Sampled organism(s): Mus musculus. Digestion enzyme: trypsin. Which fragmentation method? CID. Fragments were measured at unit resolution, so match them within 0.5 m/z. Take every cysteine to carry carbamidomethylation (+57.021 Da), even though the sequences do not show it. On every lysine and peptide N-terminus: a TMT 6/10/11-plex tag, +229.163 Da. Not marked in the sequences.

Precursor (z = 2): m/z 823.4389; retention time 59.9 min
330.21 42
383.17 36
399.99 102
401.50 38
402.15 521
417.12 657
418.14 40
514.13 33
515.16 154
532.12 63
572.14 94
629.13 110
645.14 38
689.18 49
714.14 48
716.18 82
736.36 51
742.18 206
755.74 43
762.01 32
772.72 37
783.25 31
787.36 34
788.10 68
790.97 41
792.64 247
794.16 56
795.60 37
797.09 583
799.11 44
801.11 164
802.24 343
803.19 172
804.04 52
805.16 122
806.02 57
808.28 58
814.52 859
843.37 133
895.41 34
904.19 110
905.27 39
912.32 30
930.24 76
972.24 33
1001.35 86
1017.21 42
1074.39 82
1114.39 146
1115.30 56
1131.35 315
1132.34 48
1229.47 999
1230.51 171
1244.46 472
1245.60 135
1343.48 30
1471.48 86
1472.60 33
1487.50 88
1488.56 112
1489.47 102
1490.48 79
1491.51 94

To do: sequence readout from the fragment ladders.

The precursor m/z of 823.4389 at charge 2+ translates to a neutral mass of 1644.863 Da.

y-ion series, C-terminus onward, starting at 19.018 (water plus a proton):
y(n) 417.12: +398.10 = a gap, not read here
y(n) 532.12: +115.00 = D
y(n) 645.14: +113.02 = L/I
y(n) 716.18: +71.04 = A
y(n) 803.19: +87.01 = S
y(n) 904.19: +101.00 = T
y(n) 1017.21: +113.02 = L/I
y(n) 1074.39: +57.18 = G
y(n) 1131.35: +56.96 = G
y(n) 1244.46: +113.11 = L/I
MH+ exceeds the last y ion by 401.41, corresponding to possibly A + T, or D + G, after taking off the terminal +229.16

Start at 1.007 (a proton) and follow the b series from the N-terminus:
b(n) 515.16: +514.15 = possibly E + R, or V + W, after taking off the terminal +229.16
b(n) 572.14: +56.98 = G
b(n) 629.13: +56.99 = G
b(n) 742.18: +113.05 = L/I
b(n) 843.37: +101.19 = T
b(n) 930.24: +86.87 = S
b(n) 1001.35: +71.11 = A
b(n) 1229.47: +228.12 = possibly D + L/I, or E + V, or M + P, or N + N
b(n) 1343.48: +114.01 = N
b(n) 1471.48: +128.00 = Q
MH+ - H2O - last b ion: 156.38 = R

These steps get as far as [401.41 Da]LGGLTSALDNQR, leaving the gaps open. L is written for L/I.

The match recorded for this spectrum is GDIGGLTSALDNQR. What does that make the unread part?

- [TMT6plex]-GD: calculated 401.211, observed 401.41
Total: 1644.863 Da calculated, 1644.863 Da from the precursor.

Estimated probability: 99%
Assigned peaks: y3 = 417.12 | y4 = 532.12 | y5 = 645.14 | y6 = 716.18 | y7 = 803.19 | y8 = 904.19 | y9 = 1017.21 | y10 = 1074.39 | y11 = 1131.35 | y12 = 1244.46 | b3 = 515.16 | b4 = 572.14 | b5 = 629.13 | b6 = 742.18 | b7 = 843.37 | b8 = 930.24 | b9 = 1001.35 | b11 = 1229.47 | b12 = 1343.48 | b13 = 1471.48 | y3-NH3 = 399.99 | y4-H2O = 514.13 | b8-H2O = 912.32 | y7++ or b2 = 402.15 | b10 or y11-NH3 = 1114.39 | precursor-H2O++ = 814.52 | y3 13C = 418.14 | y7 13C = 804.04 | y8 13C = 905.27 | y11 13C = 1132.34 | b11 13C = 1230.51 | y12 13C = 1245.60 | b13 13C = 1472.60